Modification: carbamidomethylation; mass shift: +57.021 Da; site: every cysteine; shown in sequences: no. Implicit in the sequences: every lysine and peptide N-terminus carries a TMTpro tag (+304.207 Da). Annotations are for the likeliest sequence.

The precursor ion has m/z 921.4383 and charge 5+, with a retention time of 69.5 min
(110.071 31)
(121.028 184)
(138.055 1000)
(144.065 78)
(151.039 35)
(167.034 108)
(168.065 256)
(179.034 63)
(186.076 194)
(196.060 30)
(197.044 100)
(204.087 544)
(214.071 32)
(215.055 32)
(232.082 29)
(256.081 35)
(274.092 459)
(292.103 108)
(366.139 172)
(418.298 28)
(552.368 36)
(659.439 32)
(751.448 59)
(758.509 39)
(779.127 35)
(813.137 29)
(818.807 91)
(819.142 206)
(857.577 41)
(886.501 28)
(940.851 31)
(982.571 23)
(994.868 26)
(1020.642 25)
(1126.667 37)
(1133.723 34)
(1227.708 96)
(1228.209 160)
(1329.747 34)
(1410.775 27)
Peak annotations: -
Match: no peptide assigned
Neutral mass: 4602.155 Da

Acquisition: The sample material stems from Homo sapiens. Conditions of this sample: material: aortic valve leaflet; extract: guanidine HCl extract, glycopeptide enriched (HILIC-Z); multiplexed groups: control valve, noncalcified and calcified regions of diseased valve, pooled reference. Cleaved with trypsin. The measurements used Orbitrap Ascend as the mass spectrometer and HCD for fragmentation.